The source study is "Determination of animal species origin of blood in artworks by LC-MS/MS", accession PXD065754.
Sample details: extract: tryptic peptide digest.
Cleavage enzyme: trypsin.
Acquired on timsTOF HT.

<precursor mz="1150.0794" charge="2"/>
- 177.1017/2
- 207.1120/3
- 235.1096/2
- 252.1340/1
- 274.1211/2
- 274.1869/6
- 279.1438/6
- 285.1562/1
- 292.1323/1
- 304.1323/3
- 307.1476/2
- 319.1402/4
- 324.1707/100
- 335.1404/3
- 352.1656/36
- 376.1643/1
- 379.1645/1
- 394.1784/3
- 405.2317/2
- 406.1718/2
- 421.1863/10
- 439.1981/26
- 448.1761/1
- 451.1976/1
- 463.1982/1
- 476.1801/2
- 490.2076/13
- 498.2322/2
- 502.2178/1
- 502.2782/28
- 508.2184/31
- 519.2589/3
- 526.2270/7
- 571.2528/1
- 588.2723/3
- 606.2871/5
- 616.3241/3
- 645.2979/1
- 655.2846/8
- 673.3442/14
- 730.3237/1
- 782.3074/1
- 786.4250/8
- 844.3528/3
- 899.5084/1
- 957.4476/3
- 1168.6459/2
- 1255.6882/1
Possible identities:
#1 (+57.02)-FFSSFGNLSSPTAILGNPMVR [0.75]
Assignments: 274.1869 y2 +VR; 405.2317 y3 +M; 502.2782 y4 +P; 616.3241 y5 +N; 673.3442 y6 +G; 786.4250 y7 +L; 899.5084 y8 +I; 1168.6459 y11 +PTA; 1255.6882 y12 +S; 352.1656 b2 +(+57.02)-FF; 439.1981 b3 +S; 526.2270 b4 +S; 730.3237 b6 +FG; 844.3528 b7 +N; 957.4476 b8 +L; 421.1863 b3-H2O; 508.2184 b4-H2O; 655.2846 b5-H2O; 177.1017 a1; 324.1707 a2; 498.2322 a4; 207.1120 FS-CO internal; 235.1096 FS internal; 285.1562 GNL internal; 319.1402 FGN internal; 406.1718 SFGN internal